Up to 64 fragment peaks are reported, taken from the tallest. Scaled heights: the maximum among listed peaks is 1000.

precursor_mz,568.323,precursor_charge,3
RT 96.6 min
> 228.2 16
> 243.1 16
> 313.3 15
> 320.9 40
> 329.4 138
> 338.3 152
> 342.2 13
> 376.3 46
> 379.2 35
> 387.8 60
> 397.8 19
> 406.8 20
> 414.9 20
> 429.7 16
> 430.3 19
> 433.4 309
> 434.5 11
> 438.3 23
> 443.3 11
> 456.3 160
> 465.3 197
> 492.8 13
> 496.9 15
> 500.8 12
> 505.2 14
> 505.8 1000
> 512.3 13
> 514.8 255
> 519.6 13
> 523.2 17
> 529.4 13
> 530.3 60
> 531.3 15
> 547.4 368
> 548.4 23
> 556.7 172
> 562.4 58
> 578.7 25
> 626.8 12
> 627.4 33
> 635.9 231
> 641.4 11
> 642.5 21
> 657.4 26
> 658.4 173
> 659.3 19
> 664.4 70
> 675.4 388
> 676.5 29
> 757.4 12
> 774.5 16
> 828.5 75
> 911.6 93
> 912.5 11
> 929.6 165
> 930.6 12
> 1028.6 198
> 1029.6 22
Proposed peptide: [TMT6plex]-SLPDWTVQNGK[TMT6plex]
Confidence in the match: secure
Could also be: n/a
Mods: a TMT 6/10/11-plex tag on the N-terminus and a TMT 6/10/11-plex tag on K11 | Share of listed intensity explained: 85% | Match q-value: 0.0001 | Organism: Homo sapiens
Marked peaks: 338.3 = y4++ | 376.3 = y1 | 387.8 = y5++ | 433.4 = y2 | 434.5 = y2 iso1 | 438.3 = y6++ | 456.3 = b6-H2O++ | 465.3 = b6++ | 505.8 = b7-H2O++ | 514.8 = b7++ | 530.3 = y3-NH3 | 531.3 = y3-NH3 iso1 | 547.4 = y3 | 548.4 = y3 iso1 | 562.4 = prec-H2O+++ | 635.9 = b9++ | 642.5 = b4 | 657.4 = y4-H2O | 658.4 = y4-NH3 | 659.3 = y4-NH3 iso1 | 664.4 = b10++ | 675.4 = y4 | 676.5 = y4 iso1 | 774.5 = y5 | 828.5 = b5 | 911.6 = b6-H2O | 912.5 = b6-H2O iso1 | 929.6 = b6 | 930.6 = b6 iso1 | 1028.6 = b7 | 1029.6 = b7 iso1

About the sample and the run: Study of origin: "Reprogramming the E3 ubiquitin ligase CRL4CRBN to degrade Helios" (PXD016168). The sample material stems from Homo sapiens. The digestion used trypsin. MS2 spectra: CID, acquired on Orbitrap Fusion Lumos. Fragments were measured at unit resolution, so match them within 0.5 m/z.